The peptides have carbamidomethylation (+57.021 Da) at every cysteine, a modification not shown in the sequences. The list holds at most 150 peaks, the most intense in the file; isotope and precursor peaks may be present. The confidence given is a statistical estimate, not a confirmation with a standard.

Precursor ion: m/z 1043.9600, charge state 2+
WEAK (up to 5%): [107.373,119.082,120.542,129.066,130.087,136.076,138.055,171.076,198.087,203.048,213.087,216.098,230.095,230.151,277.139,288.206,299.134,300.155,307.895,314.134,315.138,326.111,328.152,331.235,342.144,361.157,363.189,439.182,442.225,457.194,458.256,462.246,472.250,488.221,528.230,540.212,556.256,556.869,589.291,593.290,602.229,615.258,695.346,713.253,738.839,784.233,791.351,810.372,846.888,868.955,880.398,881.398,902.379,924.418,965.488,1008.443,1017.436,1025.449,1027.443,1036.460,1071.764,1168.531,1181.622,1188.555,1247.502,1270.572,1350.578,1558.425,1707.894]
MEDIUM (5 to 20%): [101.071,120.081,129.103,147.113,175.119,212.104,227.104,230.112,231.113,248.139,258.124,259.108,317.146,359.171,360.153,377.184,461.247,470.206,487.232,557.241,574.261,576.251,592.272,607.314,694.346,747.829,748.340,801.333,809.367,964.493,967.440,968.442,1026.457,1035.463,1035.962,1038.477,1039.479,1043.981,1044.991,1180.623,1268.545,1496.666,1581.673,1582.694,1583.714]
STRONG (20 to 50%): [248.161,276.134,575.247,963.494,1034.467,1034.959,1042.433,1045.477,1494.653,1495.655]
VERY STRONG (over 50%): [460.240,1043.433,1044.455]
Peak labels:
y(1): 147.11
y(2): 248.16
y(3): 363.19
y(4): 460.24
y(5): 607.31
y(6): 694.35
y(7): 809.37
y(8): 880.40
y(9): 967.44
y(10): 1038.48
y(12): 1268.55
y(14): 1494.65
y(14)++: 747.83
y(15): 1581.67
y(15)++: 791.35
b(2): 276.13
b(3): 377.18
b(5): 592.27
y(1)-H2O: 129.10
y(1)-NH3: 130.09
y(2)-H2O: 230.15
y(4)-H2O: 442.23
y(5)-H2O: 589.29
y(14)-H2O++: 738.84
b(2)-H2O: 258.12
b(2)-NH3: 259.11
b(3)-H2O: 359.17
b(3)-NH3: 360.15
b(4)-H2O: 487.23
b(4)-NH3: 488.22
b(5)-H2O: 574.26
b(5)-NH3: 575.25
b(7)-NH3: 801.33
b(8)-NH3: 902.38
a(1): 101.07
a(2): 248.14
precursor-H2O++: 1034.47
internal-QS-H2O: 198.09
internal-TQ-H2O: 212.10
internal-PD: 213.09
internal-QS: 216.10
internal-PE: 227.10
internal-TQ: 230.11
internal-TQS-H2O: 299.13
internal-SPE: 314.13
internal-TQS: 317.15
internal-PET: 328.15
internal-PETE: 457.19
internal-PETEA: 528.23
internal-PETEAS: 615.26
immonium F: 120.08
b(2) isotope: 277.14
b(3)-NH3 isotope: 361.16
y(4) isotope: 461.25
y(4) 2nd isotope: 462.25
b(5)-NH3 isotope: 576.25
y(6) isotope: 695.35
y(7) isotope: 810.37
y(8) isotope: 881.40
y(9) isotope: 968.44
precursor-H2O++ isotope: 1034.96
precursor-H2O++ 2nd isotope: 1035.46
precursor-H2O++ 3rd isotope: 1035.96
y(10) isotope: 1039.48
y(14) isotope: 1495.66
y(14) 2nd isotope: 1496.67
Peptide call: QFTQSPETEASADSFPDTK selected as M+1 - 90%
From protein: Synemin (SYNM, O15061)
Species: Homo sapiens
Precursor neutral mass: 2085.905 Da (M+1 peak)
Order not fixed by the main ion series: Q1-F2, P6-E7, T8-E9

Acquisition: The sample originates from Homo sapiens. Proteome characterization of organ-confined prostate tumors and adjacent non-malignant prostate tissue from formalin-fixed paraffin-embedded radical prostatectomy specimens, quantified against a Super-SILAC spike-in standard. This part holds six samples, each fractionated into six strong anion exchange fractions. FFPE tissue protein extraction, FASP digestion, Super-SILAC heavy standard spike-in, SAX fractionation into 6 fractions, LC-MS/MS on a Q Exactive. Recorded for this sample: material: prostate tissue, FFPE radical prostatectomy; method: Super-SILAC spike-in standard, Q Exactive; extract: whole cell protein extract, FASP digest, SAX fractionation. Digestion was done with trypsin. Fragmentation = HCD.